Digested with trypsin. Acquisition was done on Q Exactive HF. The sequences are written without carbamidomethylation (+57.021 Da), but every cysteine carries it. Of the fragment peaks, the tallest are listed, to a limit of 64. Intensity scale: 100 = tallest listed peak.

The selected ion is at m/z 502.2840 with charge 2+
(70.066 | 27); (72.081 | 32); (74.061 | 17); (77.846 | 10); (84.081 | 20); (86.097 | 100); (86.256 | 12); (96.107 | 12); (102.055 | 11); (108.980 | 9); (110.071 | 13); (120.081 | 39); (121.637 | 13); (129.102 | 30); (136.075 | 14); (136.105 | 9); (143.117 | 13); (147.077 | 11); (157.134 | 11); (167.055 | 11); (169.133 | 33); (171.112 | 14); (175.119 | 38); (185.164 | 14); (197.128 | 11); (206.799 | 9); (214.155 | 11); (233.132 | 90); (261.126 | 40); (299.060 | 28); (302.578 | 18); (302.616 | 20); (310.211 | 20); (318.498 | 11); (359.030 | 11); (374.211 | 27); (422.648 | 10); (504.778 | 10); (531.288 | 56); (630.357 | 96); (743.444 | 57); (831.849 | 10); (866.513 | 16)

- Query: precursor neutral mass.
  1002.553 Da [(m/z − 1.00728) × 2].

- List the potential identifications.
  {"M[Oxidation]LIVGGLER": "99%"}

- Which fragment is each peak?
  86.097 L/I immonium, 630.357 y6, 233.132 a2, 743.444 y7, 531.288 y5, 261.126 b2, 175.119 y1, 72.081 V immonium, 374.211 b3, 310.211 b3-64, 171.112 internal GL, 143.117 internal GL-28, 102.055 E immonium, 197.128 b2-64

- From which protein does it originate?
  Lysine--tRNA ligase (ASPBRDRAFT_36867, A0A1L9V152), residues 310 to 318.

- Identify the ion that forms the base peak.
  The annotation at m/z 86.097 is L/I immonium, which stands for the immonium ion of leucine or isoleucine.

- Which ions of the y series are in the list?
  y1, y5, y6 and y7.